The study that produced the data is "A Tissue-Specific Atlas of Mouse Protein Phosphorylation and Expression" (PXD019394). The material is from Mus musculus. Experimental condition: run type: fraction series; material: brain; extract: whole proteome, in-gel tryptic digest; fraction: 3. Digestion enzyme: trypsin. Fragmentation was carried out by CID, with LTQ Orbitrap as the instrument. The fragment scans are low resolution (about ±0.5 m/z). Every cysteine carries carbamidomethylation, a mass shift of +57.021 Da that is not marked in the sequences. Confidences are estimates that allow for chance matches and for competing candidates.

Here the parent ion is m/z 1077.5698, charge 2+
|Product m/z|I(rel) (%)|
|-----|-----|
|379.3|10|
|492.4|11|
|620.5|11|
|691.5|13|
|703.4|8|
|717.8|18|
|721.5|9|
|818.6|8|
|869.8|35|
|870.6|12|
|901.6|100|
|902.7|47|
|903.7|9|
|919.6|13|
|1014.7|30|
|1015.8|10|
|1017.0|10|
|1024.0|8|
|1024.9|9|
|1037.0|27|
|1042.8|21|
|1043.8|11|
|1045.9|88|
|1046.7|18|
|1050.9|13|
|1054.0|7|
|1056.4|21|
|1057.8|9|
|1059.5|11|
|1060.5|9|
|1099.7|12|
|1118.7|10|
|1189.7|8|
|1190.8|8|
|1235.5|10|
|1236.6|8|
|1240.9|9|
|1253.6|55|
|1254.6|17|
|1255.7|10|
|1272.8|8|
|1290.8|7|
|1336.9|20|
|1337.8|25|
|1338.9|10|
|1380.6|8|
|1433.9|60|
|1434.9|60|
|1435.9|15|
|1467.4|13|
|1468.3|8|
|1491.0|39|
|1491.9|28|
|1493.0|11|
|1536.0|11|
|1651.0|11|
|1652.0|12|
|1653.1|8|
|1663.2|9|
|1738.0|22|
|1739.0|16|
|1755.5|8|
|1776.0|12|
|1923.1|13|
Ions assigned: 379.3 is y3 | 492.4 is y4 | 620.5 is y5 | 691.5 is y6 | 901.6 is y8 | 1014.7 is y9 | 1336.9 is y12 | 1433.9 is y13 | 717.8 is y13++ | 1491.0 is y14 | 1651.0 is y15 | 1738.0 is y16 | 869.8 is y16++ | 721.5 is b7 | 818.6 is b8 | 1253.6 is b12 | 1776.0 is b17 | 1923.1 is b18 | 703.4 is b7-H2O | 902.7 is y8 iso1 | 1015.8 is y9 iso1 | 1254.6 is b12 iso1 | 1434.9 is y13 iso1 | 1491.9 is y14 iso1 | 1652.0 is y15 iso1 | 1739.0 is y16 iso1
ID: M[Oxidation]GLVSCGPPPQLPLAQIFGR [confident]
Modifications: oxidation on M1
Chemical formula: C96H156N26O26S2
Monoisotopic mass: 2153.1126 Da
Mass error: +5.8 ppm
Backbone bonds with an ion: 12 of 19
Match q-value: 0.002
Precursor neutral mass: 2153.125 Da